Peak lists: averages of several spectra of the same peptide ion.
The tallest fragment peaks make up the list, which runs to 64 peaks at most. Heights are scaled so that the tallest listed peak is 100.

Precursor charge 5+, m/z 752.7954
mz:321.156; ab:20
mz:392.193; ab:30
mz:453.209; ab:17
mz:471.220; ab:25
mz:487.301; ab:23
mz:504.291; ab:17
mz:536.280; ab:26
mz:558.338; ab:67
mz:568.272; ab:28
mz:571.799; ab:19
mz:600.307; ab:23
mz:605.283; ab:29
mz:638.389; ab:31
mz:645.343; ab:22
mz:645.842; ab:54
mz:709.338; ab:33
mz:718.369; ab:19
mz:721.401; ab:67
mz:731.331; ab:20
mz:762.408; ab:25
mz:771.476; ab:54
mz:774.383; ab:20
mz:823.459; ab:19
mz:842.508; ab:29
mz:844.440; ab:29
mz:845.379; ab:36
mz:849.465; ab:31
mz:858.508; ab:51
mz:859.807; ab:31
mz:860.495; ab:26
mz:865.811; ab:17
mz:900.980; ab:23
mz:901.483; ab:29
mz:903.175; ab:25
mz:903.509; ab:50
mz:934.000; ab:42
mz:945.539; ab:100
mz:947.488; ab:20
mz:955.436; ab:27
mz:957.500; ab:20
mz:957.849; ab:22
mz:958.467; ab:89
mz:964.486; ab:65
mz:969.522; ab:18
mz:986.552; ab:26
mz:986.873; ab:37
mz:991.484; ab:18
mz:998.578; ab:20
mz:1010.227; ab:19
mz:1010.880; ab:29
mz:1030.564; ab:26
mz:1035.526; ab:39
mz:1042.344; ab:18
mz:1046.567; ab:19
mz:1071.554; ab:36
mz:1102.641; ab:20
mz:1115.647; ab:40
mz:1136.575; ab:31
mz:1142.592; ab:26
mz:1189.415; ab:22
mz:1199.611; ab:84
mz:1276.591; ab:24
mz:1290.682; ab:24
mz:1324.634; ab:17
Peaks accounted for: {"y_8": 842.508, "y_19²⁺": 998.578, "y_25³⁺": 903.175, "y_27³⁺ +SY": 986.552, "y_28³⁺ +A": 1010.227, "b_12-H2O": 1276.591, "y_25³⁺+i": 903.509, "y_27³⁺+i": 986.873}
Rank 1: PN[Deamidated]TASPYASYLQYGHIAGIDEILEGKKPITDLGVK
Match probability: 0.30
Also possible: QHKPKSEKPM[Oxidation]LSPQAELELLETDERLDALLER (0.25)

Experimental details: The sample material stems from Escherichia coli. These are HCD spectra.